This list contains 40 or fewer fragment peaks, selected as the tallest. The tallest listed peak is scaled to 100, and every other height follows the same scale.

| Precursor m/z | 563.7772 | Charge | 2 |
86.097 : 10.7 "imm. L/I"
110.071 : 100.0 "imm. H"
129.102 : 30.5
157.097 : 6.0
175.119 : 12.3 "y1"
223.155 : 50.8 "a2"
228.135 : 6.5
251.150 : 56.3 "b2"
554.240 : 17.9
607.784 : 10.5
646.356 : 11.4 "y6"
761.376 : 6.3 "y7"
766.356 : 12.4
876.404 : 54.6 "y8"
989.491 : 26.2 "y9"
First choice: HLDDTGELAR
Probability correct: 99%
Modified residues: none
Molecular formula: C46H75N15O18
Bonds covered: 5 of 9
Organism: Pseudomonas putida
Neutral mass: 1125.540 Da

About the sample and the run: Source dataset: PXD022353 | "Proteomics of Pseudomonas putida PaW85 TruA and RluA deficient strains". Taxonomy: Pseudomonas putida KT2440. The sample: strain: PaW85 (KT2440 isogenic); material: whole cells; genotype: rluA deletion; medium: M9 glucose + casamino acids; time: mid-log phase. The sample was digested using trypsin. The mass spectrometer was LTQ Orbitrap XL.